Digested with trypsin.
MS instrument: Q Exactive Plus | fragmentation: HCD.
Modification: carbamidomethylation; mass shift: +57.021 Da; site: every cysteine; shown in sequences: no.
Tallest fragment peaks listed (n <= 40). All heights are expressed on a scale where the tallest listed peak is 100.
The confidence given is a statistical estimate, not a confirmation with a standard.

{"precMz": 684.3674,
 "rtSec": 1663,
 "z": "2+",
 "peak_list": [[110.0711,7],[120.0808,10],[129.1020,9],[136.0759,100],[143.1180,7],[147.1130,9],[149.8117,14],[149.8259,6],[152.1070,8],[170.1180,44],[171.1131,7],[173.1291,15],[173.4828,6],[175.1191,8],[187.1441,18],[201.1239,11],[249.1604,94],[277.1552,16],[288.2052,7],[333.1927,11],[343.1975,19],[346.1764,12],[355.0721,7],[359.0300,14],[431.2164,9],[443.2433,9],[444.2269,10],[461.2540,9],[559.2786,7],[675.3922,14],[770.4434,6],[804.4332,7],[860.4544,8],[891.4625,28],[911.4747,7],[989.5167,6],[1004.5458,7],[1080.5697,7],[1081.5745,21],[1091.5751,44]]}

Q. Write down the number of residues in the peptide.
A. Its length is 10 residues.

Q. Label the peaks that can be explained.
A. y1 +K at 147.1130, y2 +W at 333.1927, y3 +Q at 461.2540, y4 +K[+86.0368] at 675.3922, y5 +E at 804.4332, y6 +S at 891.4625, y7 +L at 1004.5458, y8 +S at 1091.5751, b2 +YI at 277.1552, y1-H2O at 129.1020, y3-H2O at 443.2433, y3-NH3 at 444.2269, b3-H2O at 346.1764, a2 at 249.1604, int(IS-CO) at 173.1291, int(IS) at 201.1239, int(K[+86.0368]Q) at 343.1975, int(SEK[+86.0368]) at 431.2164, int(SEK[+86.0368]Q) at 559.2786, imm(Y) at 136.0759

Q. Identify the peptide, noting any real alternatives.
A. YISLSEK[+86.0368]QWK
How sure: very likely, 90%

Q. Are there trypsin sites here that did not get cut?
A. Missed cleavages: none.